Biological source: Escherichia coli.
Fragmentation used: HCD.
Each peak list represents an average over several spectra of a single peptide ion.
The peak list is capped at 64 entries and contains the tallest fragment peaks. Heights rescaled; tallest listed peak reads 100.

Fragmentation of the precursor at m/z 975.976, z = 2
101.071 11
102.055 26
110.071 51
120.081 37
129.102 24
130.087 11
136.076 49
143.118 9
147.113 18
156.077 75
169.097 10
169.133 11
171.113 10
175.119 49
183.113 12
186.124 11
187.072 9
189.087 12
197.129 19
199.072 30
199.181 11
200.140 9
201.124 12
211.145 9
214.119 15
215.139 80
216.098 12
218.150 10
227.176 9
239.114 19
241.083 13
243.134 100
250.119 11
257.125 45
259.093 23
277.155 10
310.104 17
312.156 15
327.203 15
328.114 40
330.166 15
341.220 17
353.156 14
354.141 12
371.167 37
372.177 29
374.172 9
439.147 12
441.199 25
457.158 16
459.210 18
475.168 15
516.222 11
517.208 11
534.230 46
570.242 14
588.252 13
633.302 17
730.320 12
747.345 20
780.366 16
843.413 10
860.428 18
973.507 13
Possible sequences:
#1 IEESEINYLLNVYNTH 0.99
Modifications: none
Chemical formula: C87H131N21O30
Calculated mass: 1949.9371 Da
Backbone bonds with an ion: 12 of 15
Protein match: Aerobic glycerol-3-phosphate dehydrogenase (glpD, P13035)
Residues: 284-299
Protein's organism: Escherichia coli
Ions assigned:
ion	m/z
y1	156.077
y2	257.125
y3	371.167
y4	534.230
y5	633.302
y6	747.345
y7	860.428
y8	973.507
b2	243.134
b3	372.177
b4	459.210
b5	588.252
y2-H2O	239.114
y3-H2O	353.156
y3-NH3	354.141
y4-H2O	516.222
y4-NH3	517.208
y6-NH3	730.320
b4-H2O	441.199
b5-H2O	570.242
a2	215.139
internal NV-CO	186.124
internal LL-CO	199.181
internal NV	214.119
internal NT	216.098
internal LL	227.176
internal EE-H2O	241.083
internal EE	259.093
internal YL	277.155
internal SEI-H2O	312.156
internal LNV	327.203
internal SEI	330.166
internal LLN	341.220
internal EESE	475.168
imm(E)	102.055
imm(H)	110.071
imm(Y)	136.076